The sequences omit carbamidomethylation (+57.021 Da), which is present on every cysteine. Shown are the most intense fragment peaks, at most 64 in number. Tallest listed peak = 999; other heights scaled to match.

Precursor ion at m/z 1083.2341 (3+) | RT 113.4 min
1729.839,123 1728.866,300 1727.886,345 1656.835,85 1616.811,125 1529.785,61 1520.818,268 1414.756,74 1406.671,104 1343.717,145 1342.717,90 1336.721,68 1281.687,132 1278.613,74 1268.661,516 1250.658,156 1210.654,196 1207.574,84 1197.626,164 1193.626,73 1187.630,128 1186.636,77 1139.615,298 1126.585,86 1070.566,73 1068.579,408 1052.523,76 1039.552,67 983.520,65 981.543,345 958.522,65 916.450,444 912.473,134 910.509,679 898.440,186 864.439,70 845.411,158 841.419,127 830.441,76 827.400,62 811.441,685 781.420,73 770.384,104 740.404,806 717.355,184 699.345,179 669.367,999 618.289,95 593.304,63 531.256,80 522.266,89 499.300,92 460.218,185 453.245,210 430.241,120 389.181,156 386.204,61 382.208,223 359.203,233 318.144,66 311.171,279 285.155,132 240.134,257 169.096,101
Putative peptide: AGTPQYVQAPIAAPGYAAPAAAAASAVAAPAAAPSR
Conf.: 99%
Theoretical neutral mass: 3246.6786 Da | Precursor mass error: +0.6 ppm | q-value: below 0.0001 | Protein match: Biotin carboxyl carrier protein of acetyl-CoA carboxylase (accB1, Q1MHI2) | Species: Rhizobium johnstonii | Order taken from the database: A1-Y6, P10-I11, P14-A17, P19-A21, P30-A32, P34-R36
Labelled peaks:
169.096	internal AP
240.134	internal AAP
311.171	internal AAPA
318.144	internal PGY
359.203	y3
382.208	internal PAAAA
389.181	internal PQY
430.241	y4
453.245	internal PAAAAA
460.218	internal PGYAA
618.289	b6
669.367	y7
699.345	b7-H2O
717.355	b7
740.404	y8
811.441	y9
827.400	b8-H2O
845.411	b8
898.440	b9-H2O
910.509	y10
916.450	b9
981.543	y11
1068.579	y12
1126.585	b11
1139.615	y13
1193.626	y14-NH3
1197.626	b12
1210.654	y14
1250.658	b13-H2O
1268.661	b13
1281.687	y15
1520.818	y18
1656.835	b17
1727.886	b18
Apparently also in the isolation window: NGLTYSDAGVDIDAGNLLVEK [z=2] - b3 285.155, b4 386.204, y9 958.522, y11 1186.636, y13 1342.717

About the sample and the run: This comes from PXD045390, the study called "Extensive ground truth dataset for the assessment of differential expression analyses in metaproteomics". Peptides were generated by digestion with trypsin. The instrument was Orbitrap Exploris 480, and the fragmentation method was HCD.